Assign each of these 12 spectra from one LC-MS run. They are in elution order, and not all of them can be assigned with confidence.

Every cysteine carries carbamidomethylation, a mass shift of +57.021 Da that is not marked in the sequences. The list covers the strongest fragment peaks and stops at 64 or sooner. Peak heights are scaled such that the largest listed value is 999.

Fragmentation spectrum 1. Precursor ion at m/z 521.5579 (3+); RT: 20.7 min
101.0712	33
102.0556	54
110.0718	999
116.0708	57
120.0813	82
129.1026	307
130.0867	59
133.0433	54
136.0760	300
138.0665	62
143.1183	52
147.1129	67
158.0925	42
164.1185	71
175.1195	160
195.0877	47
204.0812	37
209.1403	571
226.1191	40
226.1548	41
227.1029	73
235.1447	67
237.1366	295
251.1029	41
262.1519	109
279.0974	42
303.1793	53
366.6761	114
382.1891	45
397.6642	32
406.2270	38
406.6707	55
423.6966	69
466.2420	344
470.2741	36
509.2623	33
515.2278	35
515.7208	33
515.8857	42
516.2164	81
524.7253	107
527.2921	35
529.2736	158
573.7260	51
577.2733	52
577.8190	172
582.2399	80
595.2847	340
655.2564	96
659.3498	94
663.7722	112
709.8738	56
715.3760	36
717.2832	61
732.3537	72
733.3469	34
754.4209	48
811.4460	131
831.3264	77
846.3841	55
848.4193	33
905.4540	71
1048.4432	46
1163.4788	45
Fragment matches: -
Rank 1: not identified

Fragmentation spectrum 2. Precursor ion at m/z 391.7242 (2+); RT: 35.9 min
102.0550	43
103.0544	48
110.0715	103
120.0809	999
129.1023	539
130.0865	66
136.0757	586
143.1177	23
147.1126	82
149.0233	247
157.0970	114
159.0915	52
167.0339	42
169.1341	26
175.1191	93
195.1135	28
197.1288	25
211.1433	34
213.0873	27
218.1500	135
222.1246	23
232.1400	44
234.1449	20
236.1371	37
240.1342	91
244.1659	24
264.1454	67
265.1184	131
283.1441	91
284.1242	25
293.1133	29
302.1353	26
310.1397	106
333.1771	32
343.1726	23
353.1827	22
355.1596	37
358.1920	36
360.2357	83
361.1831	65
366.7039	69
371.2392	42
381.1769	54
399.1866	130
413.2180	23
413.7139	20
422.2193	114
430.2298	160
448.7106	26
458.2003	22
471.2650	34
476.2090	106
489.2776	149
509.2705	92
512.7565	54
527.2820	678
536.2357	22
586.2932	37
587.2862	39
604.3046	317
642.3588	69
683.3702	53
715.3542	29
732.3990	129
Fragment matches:
mz,ion
147.1126,y1 +K
218.1500,y2 +A
333.1771,y3 +D
430.2298,y4 +P
527.2820,y5 +P
264.1454,y5 2+
683.3702,y7 +GV
157.0970,b2 +VG
130.0865,y1-NH3
509.2705,y5-H2O
129.1023,a2
284.1242,internal-PDA
310.1397,internal-PPD
381.1769,internal-PPDA
Rank 1: VGVPPDAK
Probability correct: 0.99

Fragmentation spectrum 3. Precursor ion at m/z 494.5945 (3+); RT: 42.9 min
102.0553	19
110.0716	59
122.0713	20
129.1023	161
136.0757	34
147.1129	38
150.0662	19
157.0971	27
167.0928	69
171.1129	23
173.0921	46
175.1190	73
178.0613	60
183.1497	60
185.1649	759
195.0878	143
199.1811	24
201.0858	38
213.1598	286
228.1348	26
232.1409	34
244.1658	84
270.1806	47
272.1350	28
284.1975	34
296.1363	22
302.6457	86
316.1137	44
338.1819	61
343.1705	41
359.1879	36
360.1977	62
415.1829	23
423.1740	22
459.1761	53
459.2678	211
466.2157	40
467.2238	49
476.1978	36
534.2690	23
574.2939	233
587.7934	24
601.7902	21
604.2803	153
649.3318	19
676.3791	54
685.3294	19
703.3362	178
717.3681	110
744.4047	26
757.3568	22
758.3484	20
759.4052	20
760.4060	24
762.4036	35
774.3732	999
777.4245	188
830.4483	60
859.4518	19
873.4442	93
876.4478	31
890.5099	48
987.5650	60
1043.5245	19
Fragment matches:
mz,ion
147.1129,y1 +K
244.1658,y2 +P
676.3791,y5 +FRE
777.4245,y6 +T
890.5099,y7 +I
987.5650,y8 +P
195.0878,b2 +GH
423.1740,b6
296.1363,b8 2+ +AP
129.1023,y1-H2O
760.4060,y6-NH3
476.1978,b7-H2O
167.0928,a2
102.0553,immonium E
110.0716,immonium H
Rank 1: GHGGGGAPITFREPK at M+1
Probability correct: 0.99

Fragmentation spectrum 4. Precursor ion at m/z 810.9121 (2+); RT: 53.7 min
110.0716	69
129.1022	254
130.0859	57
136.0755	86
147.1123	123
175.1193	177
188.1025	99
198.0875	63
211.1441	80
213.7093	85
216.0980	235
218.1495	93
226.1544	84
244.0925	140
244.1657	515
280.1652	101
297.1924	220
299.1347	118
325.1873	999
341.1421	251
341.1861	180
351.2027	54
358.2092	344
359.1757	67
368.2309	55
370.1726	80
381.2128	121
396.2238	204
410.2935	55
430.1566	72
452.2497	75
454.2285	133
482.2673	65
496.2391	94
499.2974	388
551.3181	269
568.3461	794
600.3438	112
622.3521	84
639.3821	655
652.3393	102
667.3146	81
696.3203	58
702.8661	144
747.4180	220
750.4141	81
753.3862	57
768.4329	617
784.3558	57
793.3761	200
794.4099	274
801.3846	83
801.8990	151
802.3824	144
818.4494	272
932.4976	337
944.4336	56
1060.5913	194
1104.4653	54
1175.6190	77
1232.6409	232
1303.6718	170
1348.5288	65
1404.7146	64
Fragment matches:
mz,ion
175.1193,y1 +R
499.2974,y5
600.3438,y6 +T
747.4180,y7 +F
818.4494,y8 +A
932.4976,y9 +N
1060.5913,y10 +K
1175.6190,y11 +D
1232.6409,y12 +G
1303.6718,y13 +A
652.3393,y13 2+
1404.7146,y14 +T
702.8661,y14 2+
753.3862,y15 2+ +T
216.0980,b2 +NT
802.3824,b8
482.2673,y5-NH3
198.0875,b2-H2O
299.1347,b3-H2O
370.1726,b4-H2O
784.3558,b8-H2O
188.1025,a2
801.8990,precursor-NH3 2+
244.0925,internal-AGD
325.1873,internal-PGGL
Rank 1: NTTAGDKNAFTPGGLR at M+1
Probability correct: 0.99

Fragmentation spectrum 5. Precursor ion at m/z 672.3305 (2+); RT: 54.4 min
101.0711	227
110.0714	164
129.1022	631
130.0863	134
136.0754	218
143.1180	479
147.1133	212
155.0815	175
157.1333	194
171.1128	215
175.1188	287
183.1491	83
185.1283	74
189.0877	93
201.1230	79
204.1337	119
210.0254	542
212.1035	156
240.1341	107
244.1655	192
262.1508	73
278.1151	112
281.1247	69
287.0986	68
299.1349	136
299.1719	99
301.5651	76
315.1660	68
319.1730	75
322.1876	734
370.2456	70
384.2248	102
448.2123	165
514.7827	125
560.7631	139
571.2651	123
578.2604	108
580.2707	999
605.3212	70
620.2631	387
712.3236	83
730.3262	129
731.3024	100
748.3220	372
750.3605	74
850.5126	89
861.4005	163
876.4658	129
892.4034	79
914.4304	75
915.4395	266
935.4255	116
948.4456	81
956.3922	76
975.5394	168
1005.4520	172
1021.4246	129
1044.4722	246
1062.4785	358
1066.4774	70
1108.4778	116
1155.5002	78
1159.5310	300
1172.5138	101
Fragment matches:
mz,ion
175.1188,y1 +R
322.1876,y2 +F
914.4304,y7
171.1128,b2 +GL
299.1719,b3 +Q
143.1180,a2
101.0711,immonium Q
136.0754,immonium Y
915.4395,y7 iso1
Rank 1: GLQEGKEYDFR at M+2
Probability correct: 0.35
Other possibilities: something unlisted, 0.65

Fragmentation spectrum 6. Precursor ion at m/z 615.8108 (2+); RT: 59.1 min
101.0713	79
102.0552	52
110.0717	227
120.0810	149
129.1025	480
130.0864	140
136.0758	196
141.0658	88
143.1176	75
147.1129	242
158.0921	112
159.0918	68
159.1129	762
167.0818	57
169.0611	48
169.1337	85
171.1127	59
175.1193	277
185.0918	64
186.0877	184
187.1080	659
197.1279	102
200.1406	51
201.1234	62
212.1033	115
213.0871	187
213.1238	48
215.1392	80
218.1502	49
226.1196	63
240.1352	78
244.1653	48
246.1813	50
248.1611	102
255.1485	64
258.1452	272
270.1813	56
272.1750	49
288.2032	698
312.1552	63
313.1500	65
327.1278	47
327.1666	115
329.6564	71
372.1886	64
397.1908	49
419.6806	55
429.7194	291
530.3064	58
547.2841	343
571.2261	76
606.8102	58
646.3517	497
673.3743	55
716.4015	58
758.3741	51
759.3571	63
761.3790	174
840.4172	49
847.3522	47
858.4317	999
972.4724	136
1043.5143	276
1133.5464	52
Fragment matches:
mz,ion
175.1193,y1 +R
288.2032,y2 +L
547.2841,y5 +GSD
646.3517,y6 +V
761.3790,y7 +D
858.4317,y8 +P
429.7194,y8 2+
972.4724,y9 +N
1043.5143,y10 +A
187.1080,b2 +SV
258.1452,b3 +A
372.1886,b4 +N
158.0921,y1-NH3
840.4172,y8-H2O
240.1352,b3-H2O
159.1129,a2
143.1176,internal-VA-CO
171.1127,internal-VA
185.0918,internal-PD-CO
186.0877,internal-AN
212.1033,internal-NP
213.0871,internal-PD
312.1552,internal-PDV
327.1278,internal-NPD
Rank 1: SVANPDVGSDLR at M+1
Probability correct: 0.99

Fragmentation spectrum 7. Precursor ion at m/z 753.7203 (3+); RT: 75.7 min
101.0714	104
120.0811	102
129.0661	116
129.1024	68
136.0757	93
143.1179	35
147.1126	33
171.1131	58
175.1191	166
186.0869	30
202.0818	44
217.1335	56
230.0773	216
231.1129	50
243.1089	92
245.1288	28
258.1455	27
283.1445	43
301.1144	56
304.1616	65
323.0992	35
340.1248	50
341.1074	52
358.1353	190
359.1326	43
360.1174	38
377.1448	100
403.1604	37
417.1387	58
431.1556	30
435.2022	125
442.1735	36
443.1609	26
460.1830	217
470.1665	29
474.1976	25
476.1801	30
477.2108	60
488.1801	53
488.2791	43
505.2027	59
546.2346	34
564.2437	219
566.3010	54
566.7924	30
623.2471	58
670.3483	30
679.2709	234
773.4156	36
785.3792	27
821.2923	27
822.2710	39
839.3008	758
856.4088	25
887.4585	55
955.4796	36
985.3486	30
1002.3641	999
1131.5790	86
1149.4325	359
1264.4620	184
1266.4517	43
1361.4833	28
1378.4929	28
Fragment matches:
mz,ion
147.1126,y1 +K
488.2791,y4 +NVQ
773.4156,y7 +DAV
887.4585,y8 +N
1131.5790,y10 +PF
171.1131,b2 +VA
670.3483,b7
955.4796,b10 +IGD
129.1024,y1-H2O
258.1455,y2-NH3
143.1179,a2
101.0714,immonium Q
120.0811,immonium F
Rank 1: VAANKGEIGDATPFNDAVNVQK at M+1
Probability correct: 0.90

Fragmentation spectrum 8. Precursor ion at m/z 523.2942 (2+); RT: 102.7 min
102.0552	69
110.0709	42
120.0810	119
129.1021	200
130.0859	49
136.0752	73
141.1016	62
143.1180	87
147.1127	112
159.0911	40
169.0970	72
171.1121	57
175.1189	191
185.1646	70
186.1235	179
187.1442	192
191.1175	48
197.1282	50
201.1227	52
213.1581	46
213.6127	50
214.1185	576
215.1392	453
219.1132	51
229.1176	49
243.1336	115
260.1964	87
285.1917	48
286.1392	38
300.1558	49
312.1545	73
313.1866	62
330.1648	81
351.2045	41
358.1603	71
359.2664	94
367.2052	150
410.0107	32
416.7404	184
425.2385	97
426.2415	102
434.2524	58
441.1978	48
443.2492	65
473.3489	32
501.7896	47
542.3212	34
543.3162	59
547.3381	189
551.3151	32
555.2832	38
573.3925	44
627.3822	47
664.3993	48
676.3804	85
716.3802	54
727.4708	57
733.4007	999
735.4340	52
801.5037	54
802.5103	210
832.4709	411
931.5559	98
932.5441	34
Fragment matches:
mz,ion
175.1189,y1 +R
434.2524,y3 +MK
547.3381,y4 +I
676.3804,y5 +E
733.4007,y6 +G
367.2052,y6 2+
832.4709,y7 +V
416.7404,y7 2+
214.1185,b2 +[+43.0058]-GL
313.1866,b3 +V
716.3802,y6-NH3
186.1235,a2
285.1917,a3
185.1646,internal-LV-CO
213.1581,internal-LV
215.1392,internal-EI-CO
243.1336,internal-EI
286.1392,internal-VGE
300.1558,internal-GEI
102.0552,immonium E
Rank 1: [+43.0058]-GLVGEIMKR
Probability correct: 0.80
Other possibilities: something unlisted, 0.20

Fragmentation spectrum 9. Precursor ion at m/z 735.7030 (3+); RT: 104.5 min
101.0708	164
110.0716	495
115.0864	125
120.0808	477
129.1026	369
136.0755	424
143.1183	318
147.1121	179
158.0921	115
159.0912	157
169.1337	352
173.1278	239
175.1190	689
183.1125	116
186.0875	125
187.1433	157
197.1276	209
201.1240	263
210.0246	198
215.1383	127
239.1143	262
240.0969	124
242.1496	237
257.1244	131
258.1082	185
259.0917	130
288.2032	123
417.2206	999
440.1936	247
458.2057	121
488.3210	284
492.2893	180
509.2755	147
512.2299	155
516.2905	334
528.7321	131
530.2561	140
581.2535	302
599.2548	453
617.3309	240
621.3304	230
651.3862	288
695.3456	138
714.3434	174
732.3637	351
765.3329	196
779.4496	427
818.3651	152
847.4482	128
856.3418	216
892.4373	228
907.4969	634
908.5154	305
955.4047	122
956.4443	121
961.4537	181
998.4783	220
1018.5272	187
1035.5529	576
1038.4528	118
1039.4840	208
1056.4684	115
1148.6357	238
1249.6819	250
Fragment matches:
mz,ion
175.1190,y1 +R
288.2032,y2 +L
488.3210,y4 +SL
651.3862,y5 +Y
779.4496,y6 +Q
907.4969,y7 +Q
1035.5529,y8 +Q
1148.6357,y9 +L
1249.6819,y10 +T
512.2299,b4
599.2548,b5 +S
856.3418,b7 +PC
955.4047,b8 +V
1056.4684,b9 +T
528.7321,b9 2+
158.0921,y1-NH3
1018.5272,y8-NH3
509.2755,y8-H2O 2+
581.2535,b5-H2O
1038.4528,b9-H2O
173.1278,internal-LS-CO
183.1125,internal-LS-H2O
187.1433,internal-TL-CO
197.1276,internal-TL-H2O
201.1240,internal-LS
215.1383,internal-TL
242.1496,internal-LQ
257.1244,internal-QQ
458.2057,internal-LSPC
101.0708,immonium Q
110.0716,immonium H
136.0755,immonium Y
Rank 1: HM[+15.9949]NLSPCVTLQQQYSLLR at M+1
Probability correct: 0.90
Other possibilities: H[+15.9949]MNLSPCVTLQQQYSLLR at M+1, 0.05
Same sequence; the site is what is uncertain.

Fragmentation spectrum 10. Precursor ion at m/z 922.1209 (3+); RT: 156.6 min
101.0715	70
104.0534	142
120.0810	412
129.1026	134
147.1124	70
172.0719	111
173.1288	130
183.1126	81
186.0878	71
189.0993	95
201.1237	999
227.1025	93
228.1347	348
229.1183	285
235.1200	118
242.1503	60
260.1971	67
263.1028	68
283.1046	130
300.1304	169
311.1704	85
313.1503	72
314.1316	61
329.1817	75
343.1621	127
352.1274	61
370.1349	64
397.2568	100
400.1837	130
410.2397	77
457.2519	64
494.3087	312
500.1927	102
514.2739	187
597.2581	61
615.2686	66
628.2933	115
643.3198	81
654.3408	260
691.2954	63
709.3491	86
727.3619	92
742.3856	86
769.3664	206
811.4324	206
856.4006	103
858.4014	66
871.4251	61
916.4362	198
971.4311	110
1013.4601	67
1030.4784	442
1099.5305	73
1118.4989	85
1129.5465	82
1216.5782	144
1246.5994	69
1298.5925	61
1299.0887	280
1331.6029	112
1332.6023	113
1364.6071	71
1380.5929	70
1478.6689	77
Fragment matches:
mz,ion
457.2519,y4
514.2739,y5 +G
643.3198,y6 +E
742.3856,y7 +V
871.4251,y8 +E
201.1237,b2 +VT
1099.5305,b11
1246.5994,b12 +F
183.1126,b2-H2O
173.1288,a2
329.1817,internal-IGSA
500.1927,internal-CNQP
101.0715,immonium Q
120.0810,immonium F
Rank 1: VTCNQPIGSAAFLSAFDLEVEGPQGR at M+1
Probability correct: 0.85
Other possibilities: something unlisted, 0.15

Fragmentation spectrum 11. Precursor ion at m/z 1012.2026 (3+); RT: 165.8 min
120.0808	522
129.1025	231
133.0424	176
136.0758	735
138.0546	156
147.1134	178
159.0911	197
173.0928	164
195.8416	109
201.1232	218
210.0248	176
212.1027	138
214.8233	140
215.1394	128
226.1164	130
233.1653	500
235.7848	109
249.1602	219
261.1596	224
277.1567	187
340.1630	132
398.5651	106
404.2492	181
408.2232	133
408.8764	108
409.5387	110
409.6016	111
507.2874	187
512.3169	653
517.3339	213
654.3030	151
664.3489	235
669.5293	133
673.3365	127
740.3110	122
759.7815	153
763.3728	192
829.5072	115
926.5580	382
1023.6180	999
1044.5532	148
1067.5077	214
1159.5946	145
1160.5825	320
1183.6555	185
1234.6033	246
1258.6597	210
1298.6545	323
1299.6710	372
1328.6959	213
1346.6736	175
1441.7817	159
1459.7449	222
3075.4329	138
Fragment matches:
mz,ion
147.1134,y1 +K
404.2492,y4 +SGI
517.3339,y5 +L
829.5072,y8 +NVV
926.5580,y9 +P
1023.6180,y10 +P
512.3169,y10 2+
1183.6555,y11 +C
1298.6545,y12 +D
261.1596,b2 +FI
763.3728,b6
1159.5946,b9 +PWL
1258.6597,b10 +V
129.1025,y1-H2O
664.3489,b11-H2O 2+
233.1653,a2
201.1232,internal-SL
212.1027,internal-PN
249.1602,internal-IY-CO
277.1567,internal-IY
340.1630,internal-TTH
408.2232,internal-PPNV
120.0808,immonium F
133.0424,immonium C(cam)
136.0758,immonium Y
159.0911,immonium W
Rank 1: FIYTTHPWLVSLYLDCPPNVVLSGIK at M+2
Probability correct: 0.90

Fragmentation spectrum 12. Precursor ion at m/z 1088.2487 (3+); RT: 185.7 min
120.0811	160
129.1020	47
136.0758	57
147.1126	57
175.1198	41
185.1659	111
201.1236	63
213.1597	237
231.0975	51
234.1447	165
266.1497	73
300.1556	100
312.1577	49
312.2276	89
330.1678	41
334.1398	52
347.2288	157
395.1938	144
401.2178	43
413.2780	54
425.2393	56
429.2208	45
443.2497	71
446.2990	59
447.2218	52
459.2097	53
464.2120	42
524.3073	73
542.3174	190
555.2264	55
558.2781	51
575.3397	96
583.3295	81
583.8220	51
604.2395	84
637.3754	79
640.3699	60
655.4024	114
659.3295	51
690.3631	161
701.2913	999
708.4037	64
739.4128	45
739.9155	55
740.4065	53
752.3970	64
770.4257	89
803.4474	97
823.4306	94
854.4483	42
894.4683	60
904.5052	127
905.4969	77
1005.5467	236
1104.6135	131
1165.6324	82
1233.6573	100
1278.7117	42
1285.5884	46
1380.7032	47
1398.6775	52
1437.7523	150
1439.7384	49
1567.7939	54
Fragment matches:
mz,ion
147.1126,y1 +K
234.1447,y2 +S
347.2288,y3 +I
446.2990,y4 +V
575.3397,y5 +E
690.3631,y6 +D
803.4474,y7 +I
904.5052,y8 +T
1005.5467,y9 +T
1104.6135,y10 +V
1233.6573,y11 +E
1437.7523,y13 +GF
213.1597,b2 +VI
129.1020,y1-H2O
185.1659,a2
312.1577,internal-EVT-H2O
330.1678,internal-EVT
334.1398,internal-EGF
459.2097,internal-TEID
120.0811,immonium F
Rank 1: VIITEIDPINALQAAMEGFEVTTIDEVISK at M+3
Probability correct: 0.80
Other possibilities: VIITEIDPIN[+0.9840]ALQAAMEGFEVTTIDEVISK at M+2, 0.05
A deamidated peptide is hard to tell from a heavier isotope of the unmodified one.

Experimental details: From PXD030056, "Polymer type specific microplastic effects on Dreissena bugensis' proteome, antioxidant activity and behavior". The origin of the sample is Dreissena rostriformis bugensis. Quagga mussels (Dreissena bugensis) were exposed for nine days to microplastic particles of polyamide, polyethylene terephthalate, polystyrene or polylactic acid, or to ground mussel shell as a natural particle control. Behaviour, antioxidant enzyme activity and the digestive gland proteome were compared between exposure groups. Recorded for this sample: material: digestive gland. Proteolytic enzyme: trypsin. Run on Q Exactive HF-X.